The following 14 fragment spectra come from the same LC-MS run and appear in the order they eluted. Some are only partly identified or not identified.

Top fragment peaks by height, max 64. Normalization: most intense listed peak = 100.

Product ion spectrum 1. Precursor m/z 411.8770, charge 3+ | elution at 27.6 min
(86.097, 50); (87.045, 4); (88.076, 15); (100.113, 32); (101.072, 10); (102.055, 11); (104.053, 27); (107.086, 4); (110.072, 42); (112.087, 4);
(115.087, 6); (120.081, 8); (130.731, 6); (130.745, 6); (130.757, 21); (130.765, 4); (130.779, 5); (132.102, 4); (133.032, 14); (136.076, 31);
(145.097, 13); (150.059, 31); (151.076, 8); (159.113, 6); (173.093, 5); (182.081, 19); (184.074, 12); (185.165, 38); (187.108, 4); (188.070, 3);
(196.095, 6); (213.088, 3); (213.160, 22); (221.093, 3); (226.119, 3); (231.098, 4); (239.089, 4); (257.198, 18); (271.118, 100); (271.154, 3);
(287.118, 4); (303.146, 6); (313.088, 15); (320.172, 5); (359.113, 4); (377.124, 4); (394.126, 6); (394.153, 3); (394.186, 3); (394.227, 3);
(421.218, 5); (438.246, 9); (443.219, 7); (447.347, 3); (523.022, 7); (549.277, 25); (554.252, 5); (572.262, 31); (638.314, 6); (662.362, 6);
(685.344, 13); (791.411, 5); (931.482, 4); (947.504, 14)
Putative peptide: YRTQLERHM
Estimated probability: 99%
Modified residues: none
Monoisotopic mass: 1232.6084 Da
Annotated peaks: 86.097 -> L/I immonium | 110.072 -> H immonium | 150.059 -> y1 | 572.262 -> y4 | 136.076 -> Y immonium | 104.053 -> M immonium | 549.277 -> b4 | 947.504 -> b7 | 685.344 -> y5 | 102.055 -> E immonium | 101.072 -> Q immonium | 443.219 -> y3 | 303.146 -> b2-NH3 | 662.362 -> b5 | 320.172 -> b2 | 791.411 -> b6 | 421.218 -> b3 | 554.252 -> y4-H2O | 287.118 -> y2 | 112.087 -> R-NH3 immonium

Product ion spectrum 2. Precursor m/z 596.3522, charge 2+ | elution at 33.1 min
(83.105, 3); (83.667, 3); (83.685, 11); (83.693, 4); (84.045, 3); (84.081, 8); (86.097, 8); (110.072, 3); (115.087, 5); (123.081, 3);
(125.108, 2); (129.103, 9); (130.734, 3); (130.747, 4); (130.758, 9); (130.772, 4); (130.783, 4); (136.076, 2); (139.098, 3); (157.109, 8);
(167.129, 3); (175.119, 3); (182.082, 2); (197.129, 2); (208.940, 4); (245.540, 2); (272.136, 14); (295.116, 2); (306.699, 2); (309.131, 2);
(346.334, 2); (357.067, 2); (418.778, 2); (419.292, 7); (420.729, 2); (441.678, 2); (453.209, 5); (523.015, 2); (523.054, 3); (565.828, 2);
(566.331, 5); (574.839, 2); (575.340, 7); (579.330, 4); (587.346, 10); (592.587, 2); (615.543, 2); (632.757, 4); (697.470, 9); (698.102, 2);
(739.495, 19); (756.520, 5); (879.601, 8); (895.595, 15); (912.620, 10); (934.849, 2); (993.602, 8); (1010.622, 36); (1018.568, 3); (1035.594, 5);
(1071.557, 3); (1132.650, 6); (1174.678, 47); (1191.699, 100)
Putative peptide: RTIVIRRDY
Estimated probability: 95%
Modified residues: none
Monoisotopic mass: 1190.6884 Da
Source protein: Small ribosomal subunit protein uS17 (RPS11, P62280)
Species: Homo sapiens
Annotated peaks: 1191.699 -> precursor | 1010.622 -> b8 | 739.495 -> b6 | 895.595 -> b7 | 587.346 -> precursor-H2O++ | 86.097 -> L/I immonium | 993.602 -> b8-NH3 | 453.209 -> y3 | 1035.594 -> y8 | 1018.568 -> y8-NH3 | 136.076 -> Y immonium | 182.082 -> y1

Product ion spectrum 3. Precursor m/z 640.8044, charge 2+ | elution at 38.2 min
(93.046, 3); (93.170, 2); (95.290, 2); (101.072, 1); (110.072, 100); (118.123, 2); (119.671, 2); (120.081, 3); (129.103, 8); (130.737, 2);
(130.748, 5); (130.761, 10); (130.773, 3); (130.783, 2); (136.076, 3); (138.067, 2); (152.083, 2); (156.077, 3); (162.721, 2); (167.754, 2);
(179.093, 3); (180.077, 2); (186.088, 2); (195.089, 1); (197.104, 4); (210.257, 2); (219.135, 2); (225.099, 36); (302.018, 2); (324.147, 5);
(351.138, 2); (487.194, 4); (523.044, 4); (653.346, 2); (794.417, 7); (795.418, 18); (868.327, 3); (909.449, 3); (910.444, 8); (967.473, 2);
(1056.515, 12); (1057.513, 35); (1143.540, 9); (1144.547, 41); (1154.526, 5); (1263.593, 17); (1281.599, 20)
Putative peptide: HSFDAAQSRVY
Estimated probability: 90%
Modified residues: none
Monoisotopic mass: 1279.5945 Da
Source protein: Regulator of G-protein signaling 18 (RGS18, Q9NS28)
Species: Homo sapiens
Annotated peaks: 110.072 -> H immonium | 225.099 -> b2 | 1056.515 -> y9 | 1143.540 -> y10 | 794.417 -> y7 | 487.194 -> b4 | 197.104 -> a2 | 909.449 -> y8 | 120.081 -> F immonium | 136.076 -> Y immonium | 101.072 -> Q immonium

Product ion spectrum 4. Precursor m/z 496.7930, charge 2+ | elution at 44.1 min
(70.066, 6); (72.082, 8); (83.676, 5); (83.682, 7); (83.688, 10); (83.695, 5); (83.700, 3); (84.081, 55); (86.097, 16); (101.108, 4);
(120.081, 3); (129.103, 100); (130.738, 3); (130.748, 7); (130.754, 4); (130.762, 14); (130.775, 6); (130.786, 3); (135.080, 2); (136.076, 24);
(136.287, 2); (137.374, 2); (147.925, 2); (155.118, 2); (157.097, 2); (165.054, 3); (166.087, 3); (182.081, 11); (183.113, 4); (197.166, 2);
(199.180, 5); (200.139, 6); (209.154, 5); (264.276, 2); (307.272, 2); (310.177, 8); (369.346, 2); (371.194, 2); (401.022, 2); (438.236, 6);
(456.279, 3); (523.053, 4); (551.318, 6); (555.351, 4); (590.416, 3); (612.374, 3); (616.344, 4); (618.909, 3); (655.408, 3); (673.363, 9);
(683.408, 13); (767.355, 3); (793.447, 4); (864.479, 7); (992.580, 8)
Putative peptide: KALELGAKY
Estimated probability: 99%
Modified residues: none
Monoisotopic mass: 991.5702 Da
Source protein: DNA repair protein XRCC1 (XRCC1, P18887)
Species: Homo sapiens
Annotated peaks: 84.081 -> K-NH3 immonium | 136.076 -> Y immonium | 86.097 -> L/I immonium | 683.408 -> b7 | 182.081 -> y1 | 310.177 -> y2 | 992.580 -> precursor | 864.479 -> y8 | 551.318 -> y5 | 200.139 -> b2 | 438.236 -> y4 | 101.108 -> a1 | 793.447 -> y7 | 183.113 -> b2-NH3 | 555.351 -> b5 | 612.374 -> b6 | 371.194 -> int. ELGA

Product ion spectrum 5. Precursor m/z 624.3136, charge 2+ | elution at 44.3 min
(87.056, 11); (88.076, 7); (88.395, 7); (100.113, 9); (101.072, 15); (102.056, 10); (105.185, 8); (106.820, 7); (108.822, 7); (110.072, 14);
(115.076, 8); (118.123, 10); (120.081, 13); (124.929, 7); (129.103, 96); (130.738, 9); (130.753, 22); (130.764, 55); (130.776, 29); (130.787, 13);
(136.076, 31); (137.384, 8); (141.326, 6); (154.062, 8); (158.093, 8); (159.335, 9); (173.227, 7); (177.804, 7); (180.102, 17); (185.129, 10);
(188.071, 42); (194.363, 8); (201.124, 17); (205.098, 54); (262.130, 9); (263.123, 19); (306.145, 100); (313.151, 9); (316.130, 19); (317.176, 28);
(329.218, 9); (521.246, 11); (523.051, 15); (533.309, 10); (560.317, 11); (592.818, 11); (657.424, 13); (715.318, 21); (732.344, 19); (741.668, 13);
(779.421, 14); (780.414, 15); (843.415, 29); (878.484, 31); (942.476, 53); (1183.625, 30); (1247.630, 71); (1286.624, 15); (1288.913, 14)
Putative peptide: NARM(ox)PEKVTW
Estimated probability: 90%
Modified residues: oxidation on M4
Monoisotopic mass: 1246.6128 Da
Source protein: Large ribosomal subunit protein eL19 (RPL19, P84098)
Species: Homo sapiens
Annotated peaks: 306.145 -> y2 | 205.098 -> y1 | 942.476 -> b8 | 878.484 -> b8-CH4SO | 843.415 -> b7 | 715.318 -> b6 | 779.421 -> b7-CH4SO | 87.056 -> a1 | 102.056 -> E immonium | 533.309 -> y4 | 329.218 -> int. KVT | 158.093 -> a2

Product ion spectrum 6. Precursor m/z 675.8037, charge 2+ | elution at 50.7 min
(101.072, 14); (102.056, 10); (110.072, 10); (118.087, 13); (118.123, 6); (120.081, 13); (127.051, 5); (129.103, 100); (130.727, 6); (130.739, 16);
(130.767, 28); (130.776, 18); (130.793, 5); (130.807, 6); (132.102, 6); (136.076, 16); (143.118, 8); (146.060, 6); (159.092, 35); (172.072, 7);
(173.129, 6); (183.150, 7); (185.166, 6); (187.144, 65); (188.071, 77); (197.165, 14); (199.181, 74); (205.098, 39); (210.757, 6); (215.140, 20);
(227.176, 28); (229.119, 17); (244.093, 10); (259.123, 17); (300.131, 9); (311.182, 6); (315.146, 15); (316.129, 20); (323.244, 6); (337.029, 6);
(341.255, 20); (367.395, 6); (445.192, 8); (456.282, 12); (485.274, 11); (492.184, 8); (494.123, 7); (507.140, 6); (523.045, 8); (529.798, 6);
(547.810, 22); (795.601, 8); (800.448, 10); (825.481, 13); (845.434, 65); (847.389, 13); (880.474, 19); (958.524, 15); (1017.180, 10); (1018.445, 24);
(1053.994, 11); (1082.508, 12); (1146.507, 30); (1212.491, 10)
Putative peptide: KVLDDM(ox)EGNQW
Estimated probability: 99%
Modified residues: oxidation on M6
Monoisotopic mass: 1349.5922 Da
Source protein: Serine/threonine-protein kinase VRK2 (VRK2, Q86Y07)
Species: Homo sapiens
Annotated peaks: 205.098 -> y1 | 159.092 -> W immonium | 1146.507 -> b10 | 1018.445 -> b9 | 316.129 -> y2-NH3 | 341.255 -> b3 | 315.146 -> y2-H2O | 101.072 -> Q immonium | 847.389 -> b7 | 456.282 -> b4 | 1082.508 -> b10-CH4SO | 102.056 -> E immonium | 323.244 -> b3-H2O

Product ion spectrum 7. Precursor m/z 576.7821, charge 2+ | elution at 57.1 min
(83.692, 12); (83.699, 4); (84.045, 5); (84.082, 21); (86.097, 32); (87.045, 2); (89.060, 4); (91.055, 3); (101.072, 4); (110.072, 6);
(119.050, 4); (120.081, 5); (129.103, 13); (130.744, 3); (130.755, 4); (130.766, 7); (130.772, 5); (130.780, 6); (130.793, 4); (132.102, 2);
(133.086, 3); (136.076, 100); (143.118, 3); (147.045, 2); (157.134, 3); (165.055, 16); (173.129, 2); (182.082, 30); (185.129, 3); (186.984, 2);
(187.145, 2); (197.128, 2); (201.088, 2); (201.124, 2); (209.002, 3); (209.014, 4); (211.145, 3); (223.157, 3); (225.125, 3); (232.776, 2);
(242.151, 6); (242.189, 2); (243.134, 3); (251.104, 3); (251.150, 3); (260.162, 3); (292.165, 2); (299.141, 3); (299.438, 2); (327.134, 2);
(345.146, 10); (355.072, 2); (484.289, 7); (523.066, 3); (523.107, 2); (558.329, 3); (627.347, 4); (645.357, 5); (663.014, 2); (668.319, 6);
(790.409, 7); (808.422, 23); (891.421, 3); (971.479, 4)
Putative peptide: KTSQLSYYY
Estimated probability: 99%
Modified residues: none
Monoisotopic mass: 1151.5499 Da
Source protein: Arginyl-tRNA--protein transferase 1 (ATE1, O95260)
Species: Homo sapiens
Annotated peaks: 136.076 -> Y immonium | 86.097 -> L/I immonium | 182.082 -> y1 | 808.422 -> b7 | 84.082 -> K-NH3 immonium | 345.146 -> y2 | 790.409 -> b7-H2O | 242.151 -> int. QL | 645.357 -> b6 | 84.045 -> Q-NH3 immonium | 971.479 -> b8 | 101.072 -> Q immonium | 627.347 -> b6-H2O | 251.104 -> int. SY | 558.329 -> b5 | 327.134 -> y2-H2O | 201.124 -> int. LS | 173.129 -> int. LS-CO

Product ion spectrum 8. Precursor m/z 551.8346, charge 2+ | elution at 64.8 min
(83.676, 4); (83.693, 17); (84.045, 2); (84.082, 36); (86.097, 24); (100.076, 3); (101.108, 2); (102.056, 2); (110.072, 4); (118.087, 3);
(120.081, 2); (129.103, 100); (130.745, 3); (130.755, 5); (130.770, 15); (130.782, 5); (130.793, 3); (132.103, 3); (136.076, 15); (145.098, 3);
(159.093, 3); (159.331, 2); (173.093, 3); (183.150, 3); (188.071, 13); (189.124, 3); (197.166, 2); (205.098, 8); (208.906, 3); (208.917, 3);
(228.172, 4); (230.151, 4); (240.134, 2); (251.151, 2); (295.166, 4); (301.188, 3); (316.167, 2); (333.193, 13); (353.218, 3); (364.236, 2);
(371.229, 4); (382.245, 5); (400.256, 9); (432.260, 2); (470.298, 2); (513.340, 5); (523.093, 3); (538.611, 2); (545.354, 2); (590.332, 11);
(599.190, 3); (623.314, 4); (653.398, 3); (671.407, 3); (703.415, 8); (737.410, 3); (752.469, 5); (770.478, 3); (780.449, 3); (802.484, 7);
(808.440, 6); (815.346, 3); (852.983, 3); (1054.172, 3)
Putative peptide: ATKVLGTVKW
Estimated probability: 99%
Modified residues: none
Monoisotopic mass: 1101.6546 Da
Annotated peaks: 84.082 -> K-NH3 immonium | 86.097 -> L/I immonium | 333.193 -> y2 | 590.332 -> y5 | 400.256 -> b4 | 205.098 -> y1 | 703.415 -> y6 | 802.484 -> y7 | 752.469 -> b8-H2O | 382.245 -> b4-H2O | 513.340 -> b5 | 371.229 -> int. VLGT | 301.188 -> b3 | 770.478 -> b8 | 145.098 -> a2 | 159.093 -> W immonium | 671.407 -> b7 | 653.398 -> b7-H2O | 173.093 -> b2 | 101.108 -> K immonium | 432.260 -> y3 | 316.167 -> y2-NH3

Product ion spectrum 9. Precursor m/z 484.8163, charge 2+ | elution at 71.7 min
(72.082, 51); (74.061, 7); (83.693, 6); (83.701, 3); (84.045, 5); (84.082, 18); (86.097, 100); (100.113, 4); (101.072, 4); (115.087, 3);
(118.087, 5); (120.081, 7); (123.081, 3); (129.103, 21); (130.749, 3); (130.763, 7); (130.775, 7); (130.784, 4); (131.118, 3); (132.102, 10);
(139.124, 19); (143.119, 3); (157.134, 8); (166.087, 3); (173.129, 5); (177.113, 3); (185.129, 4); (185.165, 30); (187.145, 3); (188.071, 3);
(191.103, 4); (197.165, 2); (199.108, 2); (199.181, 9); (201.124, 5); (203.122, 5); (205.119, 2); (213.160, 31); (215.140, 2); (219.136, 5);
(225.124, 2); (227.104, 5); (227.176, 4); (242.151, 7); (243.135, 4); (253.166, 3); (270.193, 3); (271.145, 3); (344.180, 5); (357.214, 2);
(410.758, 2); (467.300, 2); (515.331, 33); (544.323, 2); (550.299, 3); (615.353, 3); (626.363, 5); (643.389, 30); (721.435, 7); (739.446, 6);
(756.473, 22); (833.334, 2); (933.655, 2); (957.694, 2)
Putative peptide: VLIQGAIRV
Estimated probability: 50%
Next best: VIIQNLRI 40%
Annotated peaks under the best match: 86.097 -> L/I immonium | 72.082 -> V immonium | 515.331 -> y5 | 213.160 -> b2 | 643.389 -> y6 | 185.165 -> a2 | 756.473 -> y7 | 199.181 -> int. LI-CO | 157.134 -> int. AI-CO | 242.151 -> int. IQ | 739.446 -> y7-NH3 | 84.045 -> Q-NH3 immonium | 118.087 -> y1 | 626.363 -> y6-NH3 | 227.176 -> int. LI | 185.129 -> int. AI | 101.072 -> Q immonium | 270.193 -> int. IR

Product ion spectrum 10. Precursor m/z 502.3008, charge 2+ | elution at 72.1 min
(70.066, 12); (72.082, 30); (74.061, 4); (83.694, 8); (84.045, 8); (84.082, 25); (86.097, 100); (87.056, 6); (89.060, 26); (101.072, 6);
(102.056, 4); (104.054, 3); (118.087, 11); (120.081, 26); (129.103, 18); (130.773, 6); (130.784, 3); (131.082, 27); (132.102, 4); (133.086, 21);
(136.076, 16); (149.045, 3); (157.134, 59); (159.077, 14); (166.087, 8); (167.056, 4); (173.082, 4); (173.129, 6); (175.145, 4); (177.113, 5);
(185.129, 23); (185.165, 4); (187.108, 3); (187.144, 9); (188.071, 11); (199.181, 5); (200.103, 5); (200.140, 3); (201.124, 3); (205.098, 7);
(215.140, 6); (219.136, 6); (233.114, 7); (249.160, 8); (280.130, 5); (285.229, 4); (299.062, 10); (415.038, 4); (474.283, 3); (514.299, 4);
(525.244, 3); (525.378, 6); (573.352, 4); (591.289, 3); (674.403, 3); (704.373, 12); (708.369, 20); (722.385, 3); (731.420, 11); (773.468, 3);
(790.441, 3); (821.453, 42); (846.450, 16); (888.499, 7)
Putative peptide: KVLAIAQNF
Estimated probability: 90%
Modified residues: none
Monoisotopic mass: 1002.5862 Da
Source protein: Large ribosomal subunit protein uL14m (MRPL14, Q6P1L8)
Species: Homo sapiens
Annotated peaks: 86.097 -> L/I immonium | 72.082 -> V immonium | 120.081 -> F immonium | 84.082 -> K-NH3 immonium | 166.087 -> y1 | 84.045 -> Q-NH3 immonium | 101.072 -> Q immonium | 525.378 -> b5 | 87.056 -> N immonium | 280.130 -> y2

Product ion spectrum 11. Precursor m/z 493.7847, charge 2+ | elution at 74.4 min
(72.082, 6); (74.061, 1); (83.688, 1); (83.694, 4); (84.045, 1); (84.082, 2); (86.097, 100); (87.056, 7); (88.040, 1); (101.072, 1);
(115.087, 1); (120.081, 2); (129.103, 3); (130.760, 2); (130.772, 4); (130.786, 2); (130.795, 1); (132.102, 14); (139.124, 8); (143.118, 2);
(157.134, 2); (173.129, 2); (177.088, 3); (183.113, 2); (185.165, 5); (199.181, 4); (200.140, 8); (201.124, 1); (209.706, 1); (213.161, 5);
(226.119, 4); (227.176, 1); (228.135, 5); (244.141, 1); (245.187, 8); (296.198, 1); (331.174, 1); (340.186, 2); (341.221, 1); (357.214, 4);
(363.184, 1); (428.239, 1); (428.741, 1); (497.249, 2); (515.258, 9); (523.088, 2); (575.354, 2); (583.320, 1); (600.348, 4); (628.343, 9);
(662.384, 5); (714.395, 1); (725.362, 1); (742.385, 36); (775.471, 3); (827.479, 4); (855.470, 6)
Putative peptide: SRSPSLNLL
Estimated probability: 99%
Modified residues: none
Monoisotopic mass: 985.5556 Da
Source protein: Receptor-interacting serine/threonine-protein kinase 2 (RIPK2, O43353)
Species: Homo sapiens
Annotated peaks: 86.097 -> L/I immonium | 742.385 -> b7 | 132.102 -> y1 | 628.343 -> b6 | 515.258 -> b5 | 200.140 -> int. LN-CO | 245.187 -> y2 | 87.056 -> N immonium | 855.470 -> b8 | 228.135 -> int. LN | 600.348 -> a6 | 827.479 -> a8 | 497.249 -> b5-H2O | 183.113 -> int. SL-H2O | 173.129 -> int. SL-CO | 201.124 -> int. SL | 714.395 -> a7 | 725.362 -> b7-NH3 | 227.176 -> y2-H2O | 244.141 -> b2 | 428.239 -> b8++ | 331.174 -> b3 | 363.184 -> b7-NH3++ | 341.221 -> y3-H2O

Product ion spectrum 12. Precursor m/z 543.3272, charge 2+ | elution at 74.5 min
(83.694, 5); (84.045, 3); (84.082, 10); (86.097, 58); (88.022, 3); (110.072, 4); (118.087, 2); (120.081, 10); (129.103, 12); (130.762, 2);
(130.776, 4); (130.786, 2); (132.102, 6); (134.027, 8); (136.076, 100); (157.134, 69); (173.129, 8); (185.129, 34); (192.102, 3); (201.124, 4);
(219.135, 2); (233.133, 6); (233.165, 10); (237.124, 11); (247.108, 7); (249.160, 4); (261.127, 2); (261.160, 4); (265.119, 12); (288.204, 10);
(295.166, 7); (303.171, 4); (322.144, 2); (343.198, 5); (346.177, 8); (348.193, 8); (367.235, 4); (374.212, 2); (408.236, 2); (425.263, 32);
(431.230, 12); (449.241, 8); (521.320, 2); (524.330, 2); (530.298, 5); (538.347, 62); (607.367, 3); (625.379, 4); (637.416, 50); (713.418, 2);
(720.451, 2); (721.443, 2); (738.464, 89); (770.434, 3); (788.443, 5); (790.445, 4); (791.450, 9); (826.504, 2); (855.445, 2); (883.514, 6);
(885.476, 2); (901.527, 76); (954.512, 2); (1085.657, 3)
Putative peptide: ALYTVLHRL
Estimated probability: 99%
Modified residues: none
Monoisotopic mass: 1084.6393 Da
Source protein: Protein unc-13 homolog D (UNC13D, Q70J99)
Species: Homo sapiens
Annotated peaks: 136.076 -> Y immonium | 738.464 -> y6 | 901.527 -> y7 | 157.134 -> a2 | 538.347 -> y4 | 86.097 -> L/I immonium | 637.416 -> y5 | 185.129 -> b2 | 425.263 -> y3 | 265.119 -> int. YT | 431.230 -> b4-H2O | 237.124 -> int. YT-CO | 288.204 -> y2 | 173.129 -> int. TV-CO | 449.241 -> b4 | 348.193 -> b3 | 247.108 -> int. YT-H2O | 883.514 -> y7-H2O | 132.102 -> y1 | 530.298 -> b5-H2O | 201.124 -> int. TV | 261.160 -> y4-NH3++ | 110.072 -> H immonium | 521.320 -> y4-NH3 | 720.451 -> y6-H2O | 721.443 -> y6-NH3 | 408.236 -> y3-NH3

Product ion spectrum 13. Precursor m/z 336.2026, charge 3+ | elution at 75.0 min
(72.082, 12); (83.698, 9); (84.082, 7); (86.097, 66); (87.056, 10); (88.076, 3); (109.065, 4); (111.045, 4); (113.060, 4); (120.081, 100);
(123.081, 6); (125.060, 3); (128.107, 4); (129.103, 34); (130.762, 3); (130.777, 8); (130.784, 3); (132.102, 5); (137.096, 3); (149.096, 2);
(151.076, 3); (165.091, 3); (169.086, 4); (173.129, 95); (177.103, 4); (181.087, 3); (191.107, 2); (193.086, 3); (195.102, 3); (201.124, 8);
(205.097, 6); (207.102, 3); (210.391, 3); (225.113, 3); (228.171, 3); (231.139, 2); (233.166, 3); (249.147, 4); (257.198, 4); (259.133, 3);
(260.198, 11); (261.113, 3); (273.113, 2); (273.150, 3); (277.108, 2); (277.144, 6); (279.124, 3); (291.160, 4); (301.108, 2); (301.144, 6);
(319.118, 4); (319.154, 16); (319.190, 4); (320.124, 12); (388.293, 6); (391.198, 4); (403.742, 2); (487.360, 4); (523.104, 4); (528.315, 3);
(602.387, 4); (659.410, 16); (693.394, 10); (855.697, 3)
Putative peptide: SLFGDVKKL
Estimated probability: 99%
Modified residues: none
Monoisotopic mass: 1005.5859 Da
Source protein: Melanoma-associated antigen D2 (MAGED2, Q9UNF1)
Species: Homo sapiens
Annotated peaks: 120.081 -> F immonium | 173.129 -> a2 | 86.097 -> L/I immonium | 659.410 -> y6 | 320.124 -> int. FGD | 72.082 -> V immonium | 260.198 -> y2 | 201.124 -> b2 | 84.082 -> K-NH3 immonium | 205.097 -> int. FG | 388.293 -> y3 | 132.102 -> y1 | 177.103 -> int. FG-CO | 487.360 -> y4 | 257.198 -> int. KK | 602.387 -> y5 | 228.171 -> int. VK | 403.742 -> y7++

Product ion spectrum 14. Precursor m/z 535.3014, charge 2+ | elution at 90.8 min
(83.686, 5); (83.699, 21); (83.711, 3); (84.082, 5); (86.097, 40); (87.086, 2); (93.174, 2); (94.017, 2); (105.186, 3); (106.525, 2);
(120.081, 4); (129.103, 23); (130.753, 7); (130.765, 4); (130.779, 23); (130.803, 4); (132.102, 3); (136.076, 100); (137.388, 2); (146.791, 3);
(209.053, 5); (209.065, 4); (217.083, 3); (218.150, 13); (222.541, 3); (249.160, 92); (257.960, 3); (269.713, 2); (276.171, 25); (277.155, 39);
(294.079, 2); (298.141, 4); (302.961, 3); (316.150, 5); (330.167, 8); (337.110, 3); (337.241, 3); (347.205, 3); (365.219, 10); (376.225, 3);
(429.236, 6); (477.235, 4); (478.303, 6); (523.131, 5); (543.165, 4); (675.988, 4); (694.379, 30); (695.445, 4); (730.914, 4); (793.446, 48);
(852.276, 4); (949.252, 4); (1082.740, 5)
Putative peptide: YLVSEIFKA
Estimated probability: 99%
Modified residues: none
Monoisotopic mass: 1068.5855 Da
Source protein: Ammonium transporter Rh type A (RHAG, Q02094)
Species: Homo sapiens
Annotated peaks: 136.076 -> Y immonium | 249.160 -> a2 | 793.446 -> y7 | 86.097 -> L/I immonium | 277.155 -> b2 | 694.379 -> y6 | 276.171 -> int. FK | 218.150 -> y2 | 365.219 -> y3 | 330.167 -> int. SEI | 429.236 -> int. LVSE | 478.303 -> y4 | 84.082 -> K-NH3 immonium | 316.150 -> int. VSE | 298.141 -> int. VSE-H2O | 477.235 -> int. SEIF | 120.081 -> F immonium | 376.225 -> b3 | 217.083 -> int. SE

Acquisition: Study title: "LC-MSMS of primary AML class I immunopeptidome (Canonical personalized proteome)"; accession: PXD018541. Species: Homo sapiens. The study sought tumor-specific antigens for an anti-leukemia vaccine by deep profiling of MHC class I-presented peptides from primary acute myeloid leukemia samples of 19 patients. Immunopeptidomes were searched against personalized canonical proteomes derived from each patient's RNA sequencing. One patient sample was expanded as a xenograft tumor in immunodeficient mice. About 98 million thawed leukemic blasts were snap-frozen. MHC class I peptides were immunopurified and analysed by label-free LC-MS/MS on a Q Exactive HF, mostly in two technical replicates per sample. Experimental condition: material: leukemic blasts; clinical group: acute myeloid leukemia; extract: MHC class I peptides. No protease was used to prepare these peptides. Tandem mass spectra were obtained on Q Exactive HF.